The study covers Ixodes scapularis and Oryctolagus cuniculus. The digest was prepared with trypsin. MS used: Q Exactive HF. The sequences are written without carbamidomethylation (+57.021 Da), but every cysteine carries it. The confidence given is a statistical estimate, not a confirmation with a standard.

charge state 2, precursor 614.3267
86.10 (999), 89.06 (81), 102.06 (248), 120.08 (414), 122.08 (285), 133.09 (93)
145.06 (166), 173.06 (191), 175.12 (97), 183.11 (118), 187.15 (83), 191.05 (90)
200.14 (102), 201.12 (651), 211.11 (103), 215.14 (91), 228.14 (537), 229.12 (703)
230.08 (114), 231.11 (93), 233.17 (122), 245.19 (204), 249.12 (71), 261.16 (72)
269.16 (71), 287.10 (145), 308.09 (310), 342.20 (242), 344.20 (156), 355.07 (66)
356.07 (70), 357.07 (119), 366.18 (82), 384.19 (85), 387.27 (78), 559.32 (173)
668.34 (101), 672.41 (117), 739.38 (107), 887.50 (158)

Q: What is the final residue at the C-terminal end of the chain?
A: Leucine or isoleucine (L/I)

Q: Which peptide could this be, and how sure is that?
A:
1. DLLFAGQVN(deam)HL [98%]

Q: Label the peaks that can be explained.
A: 86.10 is immonium L/I, 120.08 is immonium F, 200.14 is internal QV-CO, 201.12 is a2, 211.11 is b2-H2O, 228.14 is internal QV, 229.12 is b2, 233.17 is internal LF-CO, 261.16 is internal LF, 269.16 is y2, 342.20 is b3, 366.18 is y3-H2O, 384.19 is y3, 668.34 is y6, 739.38 is y7

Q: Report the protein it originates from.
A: Serpin-4, putative (IscW_ISCW023623, B7QL36, Ixodes scapularis), residues 383 to 393; number of other genes with the same peptide: 1.

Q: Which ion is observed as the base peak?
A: Peak at m/z 86.10, assigned immonium L/I: the immonium ion of leucine or isoleucine.

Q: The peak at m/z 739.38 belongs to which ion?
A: m/z 739.38 corresponds to y7, i.e. the last 7 residues (AGQVNHL), charge 1+.